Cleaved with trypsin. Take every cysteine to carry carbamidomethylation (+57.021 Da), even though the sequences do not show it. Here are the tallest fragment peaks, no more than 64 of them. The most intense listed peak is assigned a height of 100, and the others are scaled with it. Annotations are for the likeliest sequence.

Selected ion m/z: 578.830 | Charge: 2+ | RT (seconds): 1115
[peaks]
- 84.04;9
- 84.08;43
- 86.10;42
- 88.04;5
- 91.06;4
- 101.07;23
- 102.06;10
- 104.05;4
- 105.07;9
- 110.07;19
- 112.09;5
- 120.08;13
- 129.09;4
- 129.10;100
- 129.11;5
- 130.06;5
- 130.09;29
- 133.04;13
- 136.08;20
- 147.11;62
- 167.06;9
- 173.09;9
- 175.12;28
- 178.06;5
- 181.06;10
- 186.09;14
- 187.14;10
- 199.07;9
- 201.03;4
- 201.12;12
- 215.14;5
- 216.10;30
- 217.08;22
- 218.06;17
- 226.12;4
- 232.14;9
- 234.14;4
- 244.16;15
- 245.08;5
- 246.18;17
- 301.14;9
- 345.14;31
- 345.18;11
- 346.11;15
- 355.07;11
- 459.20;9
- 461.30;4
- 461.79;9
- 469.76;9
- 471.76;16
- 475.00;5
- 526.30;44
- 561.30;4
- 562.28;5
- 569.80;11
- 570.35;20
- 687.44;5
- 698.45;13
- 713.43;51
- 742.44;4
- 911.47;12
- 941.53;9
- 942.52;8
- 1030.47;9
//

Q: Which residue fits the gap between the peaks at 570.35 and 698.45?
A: Subtraction gives 128.10, which matches the residue mass of lysine (K) (128.09).

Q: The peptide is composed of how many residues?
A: 11 residues in total.

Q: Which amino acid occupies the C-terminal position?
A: Lysine, written K.

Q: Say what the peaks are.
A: 147.11 y1 | 246.18 y2 | 570.35 y6 | 698.45 y7 | 218.06 b2 | 346.11 b3 | 459.20 b4 | 911.47 b9 | 129.10 y1-H2O | 130.09 y1-NH3 | 461.79 y9-NH3 2+ | 226.12 int PGA | 84.04 Imm-Q-NH3 | 84.08 Imm-K-NH3 | 86.10 Imm-L/I | 101.07 Imm-Q | 133.04 Imm-C(cam)

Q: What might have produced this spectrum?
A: GCQIKPGAVVK - 0.99

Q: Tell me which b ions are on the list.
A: b2, b3, b4 and b9.

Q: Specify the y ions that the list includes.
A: y1, y2, y6 and y7.